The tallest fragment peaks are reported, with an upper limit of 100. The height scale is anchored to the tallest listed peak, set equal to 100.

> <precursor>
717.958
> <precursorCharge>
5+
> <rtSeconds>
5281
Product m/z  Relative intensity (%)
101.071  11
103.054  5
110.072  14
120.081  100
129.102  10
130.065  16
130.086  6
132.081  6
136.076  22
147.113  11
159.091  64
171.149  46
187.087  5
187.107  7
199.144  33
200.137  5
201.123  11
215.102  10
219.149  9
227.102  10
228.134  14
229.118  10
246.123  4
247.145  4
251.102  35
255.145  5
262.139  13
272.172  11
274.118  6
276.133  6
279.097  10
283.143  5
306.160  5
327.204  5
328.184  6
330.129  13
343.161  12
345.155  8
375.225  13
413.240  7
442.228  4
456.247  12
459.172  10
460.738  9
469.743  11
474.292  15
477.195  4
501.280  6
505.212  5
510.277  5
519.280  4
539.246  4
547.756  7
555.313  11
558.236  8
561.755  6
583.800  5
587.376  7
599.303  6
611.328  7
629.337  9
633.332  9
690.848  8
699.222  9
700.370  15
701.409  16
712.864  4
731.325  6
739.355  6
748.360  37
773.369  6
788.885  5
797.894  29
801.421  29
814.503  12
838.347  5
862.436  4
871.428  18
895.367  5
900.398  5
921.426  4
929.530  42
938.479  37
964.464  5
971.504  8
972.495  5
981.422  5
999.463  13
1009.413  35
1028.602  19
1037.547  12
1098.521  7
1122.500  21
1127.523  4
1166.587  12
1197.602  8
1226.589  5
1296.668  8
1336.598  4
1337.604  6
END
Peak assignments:
272.172	y_2
501.280	y_4
629.337	y_5
700.370	y_6
801.421	y_7
938.479	y_8
469.743	y_8^2+
1037.547	y_9
519.280	y_9^2+
1166.587	y_10
583.800	y_10^2+
633.332	y_11^2+
690.848	y_12^2+
748.360	y_13^2+
797.894	y_14^2+
871.428	y_15^2+
964.464	y_16^2+
199.144	b_2
413.240	b_4
971.504	b_9
1197.602	b_11
599.303	b_11^2+
1296.668	b_12
712.864	b_13^2+
255.145	y_2-NH3
611.328	y_5-H2O
460.738	y_8-H2O^2+
510.277	y_9-H2O^2+
739.355	y_13-H2O^2+
788.885	y_14-H2O^2+
999.463	y_17-NH3^2+
171.149	a_2
187.107	internal-VD-CO
200.137	internal-VQ-CO
201.123	internal-IS
215.102	internal-VD
219.149	internal-FV-CO
227.102	internal-PE
228.134	internal-VQ
229.118	internal-DI
246.123	internal-SW-CO
247.145	internal-FV
274.118	internal-SW
276.133	internal-QF
328.184	internal-VDI
330.129	internal-VDD
459.172	internal-DDVE
477.195	internal-FVDD
101.071	immonium Q
110.072	immonium H
120.081	immonium F
159.091	immonium W
Top candidate: VVVDISKDDPEVQFSWFVDDVEVHTAQTQPR
Estimated probability: 99%
Competing matches: -
Chemical formula: C160H241N41O53
Calculated monoisotopic mass: 3584.7423 Da
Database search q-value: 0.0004
Order not fixed by the main ion series: V3-D4, I5-D9, P10-E11, F14-S15, T28-Q29, P30-R31

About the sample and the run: Organism of origin: Drosophila melanogaster. Protein digestion was performed with trypsin. Peptides were fragmented with HCD and the spectra were recorded on Q Exactive.